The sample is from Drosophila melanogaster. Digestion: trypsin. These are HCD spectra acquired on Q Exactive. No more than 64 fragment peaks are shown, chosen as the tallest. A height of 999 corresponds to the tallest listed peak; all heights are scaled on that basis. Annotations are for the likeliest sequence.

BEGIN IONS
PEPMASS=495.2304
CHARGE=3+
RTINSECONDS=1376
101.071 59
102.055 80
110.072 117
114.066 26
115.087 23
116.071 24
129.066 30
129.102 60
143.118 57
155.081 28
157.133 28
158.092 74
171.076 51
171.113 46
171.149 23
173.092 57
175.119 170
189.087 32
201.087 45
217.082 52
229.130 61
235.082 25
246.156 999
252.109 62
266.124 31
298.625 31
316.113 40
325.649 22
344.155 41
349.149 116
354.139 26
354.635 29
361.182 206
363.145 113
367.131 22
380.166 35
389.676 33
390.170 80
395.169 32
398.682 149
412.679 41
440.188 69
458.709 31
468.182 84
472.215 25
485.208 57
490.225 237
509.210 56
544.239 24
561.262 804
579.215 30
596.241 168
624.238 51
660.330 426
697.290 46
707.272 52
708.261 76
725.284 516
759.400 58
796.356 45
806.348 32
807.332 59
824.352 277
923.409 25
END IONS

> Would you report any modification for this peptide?
No modifications to list.

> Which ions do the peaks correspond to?
101.07 [imm(Q)]; 102.06 [imm(E)]; 110.07 [imm(H)]; 143.12 [internal VA-CO]; 158.09 [y1-NH3]; 171.11 [internal VA]; 173.09 [internal AE-CO]; 175.12 [y1]; 189.09 [a2]; 201.09 [internal AE]; 217.08 [b2]; 229.13 [y2-NH3]; 246.16 [y2]; 252.11 [internal NH]; 266.12 [internal HQ]; 298.63 [b5 2+]; 316.11 [internal AED]; 344.16 [y3-NH3]; 354.14 [b6-H2O 2+]; 354.64 [b6-NH3 2+]; 361.18 [y3]; 363.15 [b6 2+]; 380.17 [internal NHQ]; 395.17 [internal HQE]; 412.68 [b7 2+]; 440.19 [a4]; 468.18 [b4]; 472.22 [y4-H2O]; 490.23 [y4]; 509.21 [internal NHQE]; 544.24 [y5-NH3]; 561.26 [y5]; 579.22 [b5-NH3]; 596.24 [b5]; 660.33 [y6]; 697.29 [a6]; 707.27 [b6-H2O]; 708.26 [b6-NH3]; 725.28 [b6]; 759.40 [y7]; 796.36 [a7]; 806.35 [b7-H2O]; 807.33 [b7-NH3]; 824.35 [b7]

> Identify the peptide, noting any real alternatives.
1. TDNHQEVVAEDAR, probability 0.98

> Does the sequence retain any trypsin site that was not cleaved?
The peptide contains none.

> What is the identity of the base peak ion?
m/z 246.156 is assigned as y2, that is, the last 2 residues (AR), charge 1+.

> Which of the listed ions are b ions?
b2, b4, b5, b6 and b7.

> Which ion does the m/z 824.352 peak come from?
m/z 824.352 = b7; the first 7 residues (TDNHQEV), charge 1+.